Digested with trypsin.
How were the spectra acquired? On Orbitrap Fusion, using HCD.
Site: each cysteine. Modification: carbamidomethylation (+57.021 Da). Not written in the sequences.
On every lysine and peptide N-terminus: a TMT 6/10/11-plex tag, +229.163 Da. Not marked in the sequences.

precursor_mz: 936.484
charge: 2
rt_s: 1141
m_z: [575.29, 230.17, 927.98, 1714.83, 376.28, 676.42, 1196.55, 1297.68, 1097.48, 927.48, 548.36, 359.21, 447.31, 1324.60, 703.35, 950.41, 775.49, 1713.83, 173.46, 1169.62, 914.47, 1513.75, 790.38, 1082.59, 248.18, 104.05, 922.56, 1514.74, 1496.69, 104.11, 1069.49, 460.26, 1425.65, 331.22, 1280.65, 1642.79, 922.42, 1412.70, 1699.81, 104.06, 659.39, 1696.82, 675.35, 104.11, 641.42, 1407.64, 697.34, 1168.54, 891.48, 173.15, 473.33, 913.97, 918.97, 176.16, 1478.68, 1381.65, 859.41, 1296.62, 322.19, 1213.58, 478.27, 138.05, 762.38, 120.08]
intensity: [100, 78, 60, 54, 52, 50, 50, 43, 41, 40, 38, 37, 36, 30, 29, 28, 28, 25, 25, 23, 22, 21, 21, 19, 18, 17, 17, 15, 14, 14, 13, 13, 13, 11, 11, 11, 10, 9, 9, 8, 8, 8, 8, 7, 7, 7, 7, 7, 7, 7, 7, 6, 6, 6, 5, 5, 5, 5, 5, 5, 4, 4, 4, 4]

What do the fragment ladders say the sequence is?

The precursor appears at m/z 936.484 with charge 2+; its neutral mass is 1870.953 Da.

y series | from C-terminus | start H2O + H+ (19.018):
y1 376.28: +357.26 = K(+229.16)
y2 447.31: +71.03 = A
y3 548.36: +101.05 = T
y4 676.42: +128.06 = Q
y5 775.49: +99.07 = V
y6 922.56: +147.07 = F
y7 1082.59: +160.03 = C(+57.02)
y8 1169.62: +87.03 = S
y9 1297.68: +128.06 = Q
y10 1412.70: +115.02 = D
y11 1513.75: +101.05 = T
From the end of the y ladder to the whole peptide (MH+): 358.21 = E with the terminal +229.16

b series, read from the N-terminus, beginning at a proton (1.007):
b1 359.21: +358.20 = E with the terminal +229.16
b2 460.26: +101.05 = T
b3 575.29: +115.03 = D
b4 703.35: +128.06 = Q
b5 790.38: +87.03 = S
b6 950.41: +160.03 = C(+57.02)
b7 1097.48: +147.07 = F
b8 1196.55: +99.07 = V
b9 1324.60: +128.05 = Q
b10 1425.65: +101.05 = T
b11 1496.69: +71.04 = A
Remainder from the last b ion to MH+ minus water: 357.26 = K(+229.16)

It matches ETDQSCFVQTAK, which is 1870.950 Da by calculation.

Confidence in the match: 99%
Fragment matches: 120.08 (imm(F)), 230.17 (tag ion), 331.22 (a1), 359.21 (b1), 376.28 (y1), 447.31 (y2), 460.26 (b2), 548.36 (y3), 575.29 (b3), 659.39 (y4-NH3), 675.35 (a4), 676.42 (y4), 703.35 (b4), 762.38 (a5), 775.49 (y5), 790.38 (b5), 922.42 (a6), 922.56 (y6), 927.48 (precursor-H2O++), 927.98 (precursor-NH3++), 950.41 (b6), 1069.49 (a7), 1082.59 (y7), 1097.48 (b7), 1168.54 (a8), 1169.62 (y8), 1196.55 (b8), 1280.65 (y9-NH3), 1297.68 (y9), 1324.60 (b9), 1407.64 (b10-H2O), 1412.70 (y10), 1425.65 (b10), 1478.68 (b11-H2O), 1496.69 (b11), 1513.75 (y11)